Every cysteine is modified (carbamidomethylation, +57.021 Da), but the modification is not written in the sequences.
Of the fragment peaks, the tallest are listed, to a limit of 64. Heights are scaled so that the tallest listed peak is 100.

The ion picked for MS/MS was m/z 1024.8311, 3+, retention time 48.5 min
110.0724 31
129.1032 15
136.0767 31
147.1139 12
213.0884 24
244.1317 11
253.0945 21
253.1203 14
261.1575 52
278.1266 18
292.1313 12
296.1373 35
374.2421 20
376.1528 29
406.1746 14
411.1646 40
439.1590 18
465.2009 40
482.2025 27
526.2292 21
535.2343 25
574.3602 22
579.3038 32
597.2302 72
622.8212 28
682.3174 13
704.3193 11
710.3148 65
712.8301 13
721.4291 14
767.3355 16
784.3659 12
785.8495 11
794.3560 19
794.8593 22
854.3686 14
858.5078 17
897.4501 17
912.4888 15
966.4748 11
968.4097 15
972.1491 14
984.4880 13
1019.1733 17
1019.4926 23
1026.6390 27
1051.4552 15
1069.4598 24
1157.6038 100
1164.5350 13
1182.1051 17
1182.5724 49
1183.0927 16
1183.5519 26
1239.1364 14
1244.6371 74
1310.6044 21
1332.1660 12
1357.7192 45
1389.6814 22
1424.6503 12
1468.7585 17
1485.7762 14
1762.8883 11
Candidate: SAHDADIGSNTLQNYQLSPSDHFSLINK
Estimated confidence: almost certain
Mods: none | Formula: C132H202N38O47 | Explained intensity: 73% | Protein match: Protocadherin gamma-B4 (PCDHGB4, Q9UN71) | Location: 156-183
Fragment annotation: 110.0724 (Imm-H), 129.1032 (y1-H2O), 136.0767 (Imm-Y), 147.1139 (y1), 244.1317 (y2-NH3), 253.0945 (HD internal), 261.1575 (y2), 278.1266 (b3-H2O), 292.1313 (YQ internal), 296.1373 (b3), 374.2421 (y3), 406.1746 (QNY internal), 411.1646 (b4), 439.1590 (HDAD internal), 482.2025 (b5), 526.2292 (b11-H2O^2), 535.2343 (b11^2), 574.3602 (y5), 579.3038 (y10^2), 597.2302 (b6), 622.8212 (y11^2), 682.3174 (a7), 704.3193 (b14-NH3^2), 710.3148 (b7), 712.8301 (b14^2), 721.4291 (y6), 767.3355 (b8), 785.8495 (b15-NH3^2), 794.3560 (b15^2), 794.8593 (b15^2 iso1), 854.3686 (b9), 968.4097 (b10), 972.1491 (y26^3), 1051.4552 (b11-H2O), 1069.4598 (b11), 1157.6038 (y10), 1164.5350 (b12-H2O), 1244.6371 (y11), 1310.6044 (b13), 1357.7192 (y12), 1424.6503 (b14), 1468.7585 (y13-NH3), 1485.7762 (y13), 1762.8883 (y15)

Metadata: Material from Homo sapiens was analysed. The method of fragmentation was HCD.